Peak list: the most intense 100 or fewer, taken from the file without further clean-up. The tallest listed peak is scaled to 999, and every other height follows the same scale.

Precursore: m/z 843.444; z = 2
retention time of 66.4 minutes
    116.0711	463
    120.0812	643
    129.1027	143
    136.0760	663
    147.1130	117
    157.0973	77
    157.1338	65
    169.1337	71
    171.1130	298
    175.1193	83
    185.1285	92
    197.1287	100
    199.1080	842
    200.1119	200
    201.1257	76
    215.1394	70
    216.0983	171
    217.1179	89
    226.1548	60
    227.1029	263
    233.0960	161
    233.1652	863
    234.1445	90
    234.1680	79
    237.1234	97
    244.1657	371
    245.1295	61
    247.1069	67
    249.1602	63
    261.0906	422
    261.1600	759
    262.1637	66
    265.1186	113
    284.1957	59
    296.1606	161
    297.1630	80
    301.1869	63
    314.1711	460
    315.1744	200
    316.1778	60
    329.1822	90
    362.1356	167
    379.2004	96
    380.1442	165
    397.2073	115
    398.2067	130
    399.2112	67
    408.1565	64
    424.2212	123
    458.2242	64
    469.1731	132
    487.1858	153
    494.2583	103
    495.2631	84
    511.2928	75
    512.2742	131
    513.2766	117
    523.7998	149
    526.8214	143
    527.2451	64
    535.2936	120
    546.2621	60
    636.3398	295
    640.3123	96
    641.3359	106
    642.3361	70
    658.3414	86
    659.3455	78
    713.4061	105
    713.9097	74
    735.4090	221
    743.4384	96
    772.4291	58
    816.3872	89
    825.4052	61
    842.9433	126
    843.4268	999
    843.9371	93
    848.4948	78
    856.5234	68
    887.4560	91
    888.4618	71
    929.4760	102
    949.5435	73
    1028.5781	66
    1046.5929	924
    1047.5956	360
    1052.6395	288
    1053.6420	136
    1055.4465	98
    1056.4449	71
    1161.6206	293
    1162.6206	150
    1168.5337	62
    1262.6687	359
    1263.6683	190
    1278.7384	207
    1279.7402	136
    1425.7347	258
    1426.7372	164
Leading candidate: FLYTDPTLVTGMLSK
Confidence: 99%
Competing matches: none close
Modifications: none
Chemical formula: C78H124N16O23S
Calculated monoisotopic mass: 1684.8746 Da
Bond coverage: 11 of 14
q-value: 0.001
Organism: Photorhabdus laumondii
Observed mass: 1684.873 Da
Residues whose order the peaks leave open: F1-L2, G11-L13
Identified fragments: {"120.0812": "immonium F", "129.1027": "y1-H2O", "136.0760": "immonium Y", "147.1130": "y1", "171.1130": "int PT-CO", "197.1287": "int TL-H2O", "199.1080": "int PT", "200.1119": "int PT isotope", "201.1257": "int VT", "215.1394": "int TL", "217.1179": "y2-NH3", "233.1652": "a2", "234.1445": "y2", "234.1680": "a2 isotope", "237.1234": "int YT-CO", "245.1295": "int ML", "247.1069": "int YT-H2O", "261.1600": "b2", "262.1637": "b2 isotope", "265.1186": "int YT", "362.1356": "int YTD-H2O", "380.1442": "int YTD", "424.2212": "b3", "523.7998": "y10 2+", "535.2936": "y5", "636.3398": "y6", "735.4090": "y7", "848.4948": "y8", "949.5435": "y9", "1028.5781": "y10-H2O", "1046.5929": "y10", "1047.5956": "y10 isotope", "1161.6206": "y11", "1162.6206": "y11 isotope", "1262.6687": "y12", "1263.6683": "y12 isotope", "1425.7347": "y13", "1426.7372": "y13 isotope"}
Probably mixed in: SGAIESLLDVDAPTPTP, charge 2, m/z 841.93; its peaks: y1 116.0711, b3 216.0983, y3 314.1711, b4 329.1822, b5 458.2242, y5 512.2742, b7 658.3414

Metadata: In terms of species, the sample is from Photorhabdus laumondii. The study examines how the Hfq-dependent small RNA ArcZ controls specialized metabolite production in entomopathogenic bacteria by base-pairing with the mRNA of the repressor HexA. Label-free proteomics of bacterial cell pellets was used alongside transcriptomics to describe the regulon. The digestion used trypsin. Measured on Q Exactive.